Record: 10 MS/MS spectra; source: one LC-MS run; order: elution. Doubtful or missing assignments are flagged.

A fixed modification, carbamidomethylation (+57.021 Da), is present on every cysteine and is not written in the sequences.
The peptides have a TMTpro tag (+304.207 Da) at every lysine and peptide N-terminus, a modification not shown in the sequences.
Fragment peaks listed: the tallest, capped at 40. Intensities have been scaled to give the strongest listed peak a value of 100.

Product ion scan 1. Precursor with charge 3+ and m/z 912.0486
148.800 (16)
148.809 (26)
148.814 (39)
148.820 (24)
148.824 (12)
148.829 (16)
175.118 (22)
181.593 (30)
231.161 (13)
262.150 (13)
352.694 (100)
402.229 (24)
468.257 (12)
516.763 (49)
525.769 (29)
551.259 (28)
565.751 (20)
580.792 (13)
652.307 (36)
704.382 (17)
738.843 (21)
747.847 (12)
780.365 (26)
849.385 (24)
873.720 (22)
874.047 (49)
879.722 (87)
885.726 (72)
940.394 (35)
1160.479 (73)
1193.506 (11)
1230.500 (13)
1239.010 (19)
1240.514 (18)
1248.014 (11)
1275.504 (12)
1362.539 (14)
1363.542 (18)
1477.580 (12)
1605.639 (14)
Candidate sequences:
#1 RCT(ph)VNDQNSDGYCQTGTMSR (confidence 0.99)
Theoretical neutral mass: 2733.1267 Da; Bonds covered: 11 of 19; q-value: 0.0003
Fragment matches: {"175.118": "y1", "231.161": "b1^2", "262.150": "y2", "352.694": "b3-H3PO4^2", "402.229": "b4-H3PO4^2", "516.763": "b6-H3PO4^2", "551.259": "y5", "565.751": "b6^2", "580.792": "b7-H3PO4^2", "652.307": "y6", "704.382": "b3-H3PO4", "738.843": "b10-H3PO4^2", "780.365": "y7", "940.394": "y8", "1160.479": "y10", "1275.504": "y11", "1362.539": "y12", "1363.542": "y12 isotope"}

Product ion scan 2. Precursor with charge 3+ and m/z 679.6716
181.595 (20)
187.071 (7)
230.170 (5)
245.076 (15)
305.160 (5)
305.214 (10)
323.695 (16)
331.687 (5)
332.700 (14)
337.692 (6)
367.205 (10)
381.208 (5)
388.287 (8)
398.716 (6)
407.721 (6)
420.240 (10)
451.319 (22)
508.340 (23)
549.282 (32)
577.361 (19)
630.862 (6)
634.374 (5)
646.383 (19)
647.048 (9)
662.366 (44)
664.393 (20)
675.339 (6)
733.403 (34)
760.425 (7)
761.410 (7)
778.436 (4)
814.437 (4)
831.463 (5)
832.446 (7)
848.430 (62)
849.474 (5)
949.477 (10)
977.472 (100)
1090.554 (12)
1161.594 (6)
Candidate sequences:
#1 DELADEIANSS(ph)GK (confidence 0.98)
Theoretical neutral mass: 2035.9960 Da; Bonds covered: 11 of 12; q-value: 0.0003
Fragment matches: {"187.071": "internal AD", "245.076": "internal DE", "305.214": "whole tag", "332.700": "y4-H3PO4^2", "420.240": "b1", "451.319": "y1", "508.340": "y2", "549.282": "b2", "577.361": "y3-H3PO4", "634.374": "a3", "662.366": "b3", "664.393": "y4-H3PO4", "675.339": "y3", "733.403": "b4", "778.436": "y5-H3PO4", "848.430": "b5", "849.474": "y6-H3PO4", "949.477": "a6", "977.472": "b6", "1090.554": "b7", "1161.594": "b8"}

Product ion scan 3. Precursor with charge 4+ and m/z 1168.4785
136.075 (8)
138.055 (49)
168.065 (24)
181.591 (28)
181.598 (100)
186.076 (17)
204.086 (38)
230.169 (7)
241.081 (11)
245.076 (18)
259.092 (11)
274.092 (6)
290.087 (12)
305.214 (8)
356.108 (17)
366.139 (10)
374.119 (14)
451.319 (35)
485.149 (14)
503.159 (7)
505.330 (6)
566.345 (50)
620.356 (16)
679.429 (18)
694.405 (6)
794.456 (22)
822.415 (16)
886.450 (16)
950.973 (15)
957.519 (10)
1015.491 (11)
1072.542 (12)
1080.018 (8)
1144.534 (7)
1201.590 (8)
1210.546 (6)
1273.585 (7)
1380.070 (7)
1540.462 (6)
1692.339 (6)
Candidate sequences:
#1 TVDSDS(ph)TMSKEEEEEEEDEEDEEEDY(ph)DLDK (confidence 0.45)
#2 TVDSDST(ph)MSKEEEEEEEDEEDEEEDY(ph)DLDK (confidence 0.25)
#3 TVDSDSTMS(ph)KEEEEEEEDEEDEEEDY(ph)DLDK (confidence 0.15)
Too few site-determining ions to place the modification firmly.
Fragment matches under the best match: {"136.075": "immonium Y", "305.214": "whole tag", "356.108": "internal EED-H2O", "374.119": "internal EED", "451.319": "y1", "503.159": "internal EEED", "505.330": "b2", "566.345": "y2", "620.356": "b3", "679.429": "y3", "794.456": "y4", "822.415": "b5", "886.450": "b11-H3PO4^2", "950.973": "b12-H3PO4^2", "1015.491": "b13-H3PO4^2", "1080.018": "b14-H3PO4^2", "1144.534": "b15-H3PO4^2", "1210.546": "b9-H3PO4", "1273.585": "b17-H3PO4^2", "1380.070": "b18^2"}

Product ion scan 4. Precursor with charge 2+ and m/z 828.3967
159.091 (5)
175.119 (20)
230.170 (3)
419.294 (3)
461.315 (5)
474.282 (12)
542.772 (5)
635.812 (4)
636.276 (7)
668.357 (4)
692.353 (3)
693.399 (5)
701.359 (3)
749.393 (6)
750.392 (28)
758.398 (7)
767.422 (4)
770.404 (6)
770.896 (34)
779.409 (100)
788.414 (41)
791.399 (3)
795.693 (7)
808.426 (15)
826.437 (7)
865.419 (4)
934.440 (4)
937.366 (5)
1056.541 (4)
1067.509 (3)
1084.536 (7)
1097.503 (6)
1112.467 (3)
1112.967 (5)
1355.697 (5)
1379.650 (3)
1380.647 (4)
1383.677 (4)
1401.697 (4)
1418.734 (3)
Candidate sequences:
#1 RYS(ph)DFEWLR (confidence 0.99)
Theoretical neutral mass: 1654.7829 Da; Bonds covered: 5 of 8
Fragment matches: {"159.091": "immonium W", "175.119": "y1", "461.315": "b1", "474.282": "y3", "542.772": "b6-H3PO4^2", "635.812": "b7-H3PO4^2", "692.353": "b8-H3PO4^2", "693.399": "b3-H3PO4", "750.392": "y5", "779.409": "precursor-H3PO4^2", "808.426": "b4-H3PO4", "865.419": "y6", "934.440": "y7-H3PO4", "1084.536": "b6-H3PO4", "1097.503": "y8-H3PO4"}

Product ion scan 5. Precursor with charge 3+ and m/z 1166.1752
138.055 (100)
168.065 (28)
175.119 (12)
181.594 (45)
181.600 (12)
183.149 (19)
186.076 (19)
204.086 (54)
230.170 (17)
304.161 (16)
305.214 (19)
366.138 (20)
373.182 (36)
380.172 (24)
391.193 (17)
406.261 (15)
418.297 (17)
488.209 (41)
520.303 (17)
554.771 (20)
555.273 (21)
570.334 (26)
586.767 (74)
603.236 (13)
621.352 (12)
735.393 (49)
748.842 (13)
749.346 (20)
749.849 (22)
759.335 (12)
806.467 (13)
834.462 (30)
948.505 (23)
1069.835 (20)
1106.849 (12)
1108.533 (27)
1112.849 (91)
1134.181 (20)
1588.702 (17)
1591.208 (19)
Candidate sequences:
#1 TNTNVNCPIECFM(ox)PLDVQADRDDS(ph)RE (confidence 0.99)
Theoretical neutral mass: 3495.5067 Da; Bonds covered: 8 of 25; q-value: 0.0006
Fragment matches: {"304.161": "y2", "305.214": "whole tag", "373.182": "y3-H3PO4", "380.172": "y6-H3PO4^2", "406.261": "b1", "488.209": "y4-H3PO4", "520.303": "b2", "586.767": "y10-H3PO4^2", "603.236": "y5-H3PO4", "621.352": "b3", "735.393": "b4", "749.346": "y13-H3PO4^2", "749.849": "y13-H3PO4^2 isotope", "759.335": "y6-H3PO4", "806.467": "a5", "834.462": "b5", "948.505": "b6", "1108.533": "b7"}

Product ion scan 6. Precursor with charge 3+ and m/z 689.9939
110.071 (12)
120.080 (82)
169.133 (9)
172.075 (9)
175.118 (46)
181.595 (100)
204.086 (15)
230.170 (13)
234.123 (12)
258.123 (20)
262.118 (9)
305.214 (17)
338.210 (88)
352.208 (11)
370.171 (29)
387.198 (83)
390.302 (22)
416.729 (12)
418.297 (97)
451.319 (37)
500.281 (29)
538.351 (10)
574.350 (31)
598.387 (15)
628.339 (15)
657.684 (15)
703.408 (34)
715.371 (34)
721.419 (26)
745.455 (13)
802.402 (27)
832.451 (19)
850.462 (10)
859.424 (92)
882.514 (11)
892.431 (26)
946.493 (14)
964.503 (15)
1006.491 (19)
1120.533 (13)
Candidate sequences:
#1 ISS(ph)FENFGSSQLPDR (confidence 0.70)
#2 IS(ph)SFENFGSSQLPDR (confidence 0.30)
Too few site-determining ions to place the modification firmly.
Fragment matches under the best match: {"120.080": "immonium F", "175.118": "y1", "234.123": "internal NF-CO", "262.118": "internal NF", "305.214": "whole tag", "370.171": "y3-NH3", "387.198": "y3", "390.302": "a1", "418.297": "b1", "500.281": "y4", "574.350": "b3-H3PO4", "628.339": "y5", "715.371": "y6", "721.419": "b4-H3PO4", "802.402": "y7", "850.462": "b5-H3PO4", "859.424": "y8", "964.503": "b6-H3PO4", "1006.491": "y9", "1120.533": "y10"}

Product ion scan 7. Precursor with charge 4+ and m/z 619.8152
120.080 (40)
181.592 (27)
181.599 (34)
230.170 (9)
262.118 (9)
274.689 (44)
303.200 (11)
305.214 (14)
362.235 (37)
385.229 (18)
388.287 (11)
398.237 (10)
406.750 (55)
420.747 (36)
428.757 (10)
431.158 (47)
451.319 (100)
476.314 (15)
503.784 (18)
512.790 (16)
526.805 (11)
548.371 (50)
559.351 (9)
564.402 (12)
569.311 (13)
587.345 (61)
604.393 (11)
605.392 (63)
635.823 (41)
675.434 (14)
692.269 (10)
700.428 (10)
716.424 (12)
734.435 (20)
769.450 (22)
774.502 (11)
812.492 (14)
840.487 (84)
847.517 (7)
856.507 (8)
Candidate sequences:
#1 GPQIS(ph)APSMDFNLEGPK (confidence 0.99)
Theoretical neutral mass: 2475.2366 Da; Bonds covered: 8 of 16; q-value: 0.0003
Fragment matches: {"120.080": "immonium F", "262.118": "internal FN", "274.689": "y2^2", "303.200": "y3^2", "305.214": "whole tag", "362.235": "b1", "431.158": "internal PSMD", "451.319": "y1", "548.371": "y2", "559.351": "a3", "587.345": "b3", "605.392": "y3", "692.269": "internal PSMDFN", "700.428": "b4", "716.424": "y4-H2O", "734.435": "y4", "769.450": "b5-H3PO4", "840.487": "b6-H3PO4", "847.517": "y5"}

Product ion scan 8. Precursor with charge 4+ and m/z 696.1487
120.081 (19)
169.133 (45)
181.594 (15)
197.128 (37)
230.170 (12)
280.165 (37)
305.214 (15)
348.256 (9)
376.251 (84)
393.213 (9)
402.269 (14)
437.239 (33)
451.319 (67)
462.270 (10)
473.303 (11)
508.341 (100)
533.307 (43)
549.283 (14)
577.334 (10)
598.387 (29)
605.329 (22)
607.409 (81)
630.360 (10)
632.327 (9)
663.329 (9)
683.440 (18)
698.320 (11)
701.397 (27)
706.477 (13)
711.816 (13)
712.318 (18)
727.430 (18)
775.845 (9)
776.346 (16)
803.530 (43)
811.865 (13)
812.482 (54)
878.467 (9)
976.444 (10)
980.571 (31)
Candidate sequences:
#1 APPIEPAPT(ph)PIAAPVTAPVVGK (confidence 0.80)
#2 APPIEPAPTPIAAPVT(ph)APVVGK (confidence 0.10)
Too few site-determining ions to place the modification firmly.
Fragment matches under the best match: {"169.133": "internal PV-CO", "197.128": "internal PV", "305.214": "whole tag", "348.256": "a1", "376.251": "b1", "402.269": "y5^2", "437.239": "internal PPIE", "451.319": "y1", "473.303": "b2", "508.341": "y2", "605.329": "internal PPIEPA", "607.409": "y3", "683.440": "b4", "706.477": "y4", "803.530": "y5", "812.482": "b5", "980.571": "b7"}

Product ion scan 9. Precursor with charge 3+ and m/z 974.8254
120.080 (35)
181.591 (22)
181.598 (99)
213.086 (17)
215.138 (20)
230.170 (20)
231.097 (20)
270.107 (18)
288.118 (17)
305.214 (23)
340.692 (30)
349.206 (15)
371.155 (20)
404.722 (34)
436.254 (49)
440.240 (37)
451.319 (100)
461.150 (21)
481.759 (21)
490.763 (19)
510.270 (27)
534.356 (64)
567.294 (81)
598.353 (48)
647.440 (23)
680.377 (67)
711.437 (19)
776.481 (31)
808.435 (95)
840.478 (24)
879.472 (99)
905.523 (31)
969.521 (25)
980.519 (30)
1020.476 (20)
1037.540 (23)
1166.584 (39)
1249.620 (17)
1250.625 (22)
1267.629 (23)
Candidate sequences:
#1 MMLQATGETITEDDIEELM(ox)K (confidence 0.99)
Theoretical neutral mass: 2921.4569 Da; Bonds covered: 14 of 19; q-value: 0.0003
Fragment matches: {"213.086": "internal ET-H2O", "215.138": "internal TI", "231.097": "internal ET", "270.107": "internal TGE-H2O", "288.118": "internal TGE", "305.214": "whole tag", "436.254": "b1", "451.319": "y1", "461.150": "internal TEDD", "534.356": "y2-CH4SO", "567.294": "b2", "598.353": "y2", "647.440": "y3-CH4SO", "680.377": "b3", "711.437": "y3", "776.481": "y4-CH4SO", "808.435": "b4", "840.478": "y4", "879.472": "b5", "905.523": "y5-CH4SO", "969.521": "y5", "980.519": "b6", "1037.540": "b7", "1166.584": "b8", "1249.620": "b9-H2O", "1250.625": "b9-H2O isotope", "1267.629": "b9"}

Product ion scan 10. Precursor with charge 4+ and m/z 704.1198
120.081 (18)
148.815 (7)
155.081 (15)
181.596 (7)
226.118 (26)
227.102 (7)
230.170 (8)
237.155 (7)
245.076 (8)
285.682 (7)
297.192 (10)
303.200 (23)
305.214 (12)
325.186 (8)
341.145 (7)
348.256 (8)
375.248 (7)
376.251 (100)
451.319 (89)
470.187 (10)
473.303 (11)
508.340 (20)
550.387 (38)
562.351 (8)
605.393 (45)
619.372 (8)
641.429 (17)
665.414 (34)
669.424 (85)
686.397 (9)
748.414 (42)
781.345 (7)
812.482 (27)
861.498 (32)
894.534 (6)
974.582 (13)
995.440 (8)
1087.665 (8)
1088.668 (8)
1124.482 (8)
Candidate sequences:
#1 SGLGELILPENEPGSS(ph)IMPGK (confidence 0.50)
#2 SGLGELILPENEPGS(ph)SIMPGK (confidence 0.40)
Too few site-determining ions to place the modification firmly.
Fragment matches under the best match: {"303.200": "y3^2", "305.214": "whole tag", "341.145": "internal PEN", "451.319": "y1", "470.187": "internal PENE", "508.340": "y2", "562.351": "b3", "605.393": "y3", "619.372": "b4", "748.414": "b5", "861.498": "b6", "974.582": "b7", "1087.665": "b8", "1088.668": "b8 isotope"}

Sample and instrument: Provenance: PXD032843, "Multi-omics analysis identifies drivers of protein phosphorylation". Source species: Mus musculus. Experimental condition: strain: Collaborative Cross strains (mixed in multiplex); material: heart; treatment: fasted 6 hours; extract: Fe-NTA phosphopeptide enrichment; multiplexed samples: male and female mice of 58 Collaborative Cross strains plus pooled reference. The protease here was trypsin. Ions fragmented via HCD.